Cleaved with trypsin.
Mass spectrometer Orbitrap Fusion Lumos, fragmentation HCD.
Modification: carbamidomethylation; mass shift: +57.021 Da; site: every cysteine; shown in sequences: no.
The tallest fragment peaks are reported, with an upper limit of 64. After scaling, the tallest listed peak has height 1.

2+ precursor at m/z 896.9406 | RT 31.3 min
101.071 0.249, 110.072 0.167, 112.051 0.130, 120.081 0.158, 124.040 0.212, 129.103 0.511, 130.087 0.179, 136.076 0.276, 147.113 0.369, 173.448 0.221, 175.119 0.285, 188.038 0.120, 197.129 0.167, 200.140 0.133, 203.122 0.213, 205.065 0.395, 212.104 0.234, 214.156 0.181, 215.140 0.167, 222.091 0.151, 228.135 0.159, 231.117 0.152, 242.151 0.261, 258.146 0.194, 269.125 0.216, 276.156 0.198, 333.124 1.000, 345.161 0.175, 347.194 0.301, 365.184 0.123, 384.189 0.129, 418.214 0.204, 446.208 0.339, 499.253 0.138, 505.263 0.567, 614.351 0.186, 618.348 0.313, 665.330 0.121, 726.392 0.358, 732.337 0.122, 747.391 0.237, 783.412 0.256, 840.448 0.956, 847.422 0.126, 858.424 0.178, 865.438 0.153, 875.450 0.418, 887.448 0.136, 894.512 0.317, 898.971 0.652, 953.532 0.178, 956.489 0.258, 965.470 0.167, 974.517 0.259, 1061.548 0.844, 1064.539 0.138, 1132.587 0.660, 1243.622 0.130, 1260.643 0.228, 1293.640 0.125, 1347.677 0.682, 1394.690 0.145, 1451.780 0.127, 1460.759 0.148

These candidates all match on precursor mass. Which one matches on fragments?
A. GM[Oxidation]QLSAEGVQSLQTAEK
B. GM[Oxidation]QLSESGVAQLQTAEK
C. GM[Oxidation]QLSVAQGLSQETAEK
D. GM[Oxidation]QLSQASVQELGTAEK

D.

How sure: 0.99
Labelled peaks: y1 (147.11), y2 (276.16), y3 (347.19), y5 (505.26), y6 (618.35), y7 (747.39), y8 (875.45), y9 (974.52), y10 (1061.55), y11 (1132.59), y12 (1260.64), y13 (1347.68), y14 (1460.76), b2 (205.07), b3 (333.12), b4 (446.21), b7 (732.34), y1-H2O (129.10), y1-NH3 (130.09), y2-H2O (258.15), y8-NH3 (858.42), y12-NH3 (1243.62), b3-CH4SO (269.13), a4 (418.21), VQ-CO internal (200.14), QL-CO internal (214.16), VQ internal (228.14), QL internal (242.15), Q immonium (101.07)